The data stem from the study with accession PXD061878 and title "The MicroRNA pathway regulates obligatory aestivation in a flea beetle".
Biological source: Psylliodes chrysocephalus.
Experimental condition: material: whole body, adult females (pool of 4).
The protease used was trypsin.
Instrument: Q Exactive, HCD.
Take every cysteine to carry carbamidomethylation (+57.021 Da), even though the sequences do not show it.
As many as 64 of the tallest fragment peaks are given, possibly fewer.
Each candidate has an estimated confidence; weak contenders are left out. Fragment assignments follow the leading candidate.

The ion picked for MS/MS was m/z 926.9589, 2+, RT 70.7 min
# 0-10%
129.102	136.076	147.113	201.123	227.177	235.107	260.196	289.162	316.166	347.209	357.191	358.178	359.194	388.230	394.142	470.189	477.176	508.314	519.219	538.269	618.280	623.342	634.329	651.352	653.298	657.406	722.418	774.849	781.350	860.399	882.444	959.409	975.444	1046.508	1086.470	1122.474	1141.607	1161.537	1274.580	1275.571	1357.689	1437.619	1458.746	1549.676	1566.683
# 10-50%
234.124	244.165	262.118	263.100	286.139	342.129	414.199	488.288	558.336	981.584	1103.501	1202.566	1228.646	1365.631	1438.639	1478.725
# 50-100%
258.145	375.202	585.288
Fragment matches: 147.113 y1 +K, 244.165 y2 +P, 359.194 y3 +D, 585.288 y5 +PE, 975.444 y8 +DFQ, 1103.501 y9 +Q, 1202.566 y10 +V, 1365.631 y11 +Y, 1478.725 y12 +I, 262.118 b2 +NF, 375.202 b3 +L, 488.288 b4 +I, 651.352 b5 +Y, 129.102 y1-H2O, 1086.470 y9-NH3, 357.191 b3-H2O, 358.178 b3-NH3, 634.329 b5-NH3, 234.124 a2, 347.209 a3, 227.177 int. LI, 342.129 int. PED, 470.189 int. QPED, 519.219 int. QDFQ, 136.076 immonium Y
Best hit: NFLIYVQDFQPEDPK 0.99
Mods: none
Formula: C87H125N19O26
Mass error: -0.6 ppm
Bond coverage: 10 of 14
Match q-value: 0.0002
Species: Psylliodes chrysocephalus
Measured neutral mass: 1851.903 Da
Order not shown by the fragments: N1-F2, D8-Q10, P11-E12
Likely co-fragmented peptide: DFMTESCPNLVGLVNR (2+, m/z 926.44): 289.162 y2, 388.230 y3, 394.142 b3, 558.336 y5, 657.406 y6, 981.584 y9, 1141.607 y10, 1228.646 y11, 1357.689 y12, 1458.746 y13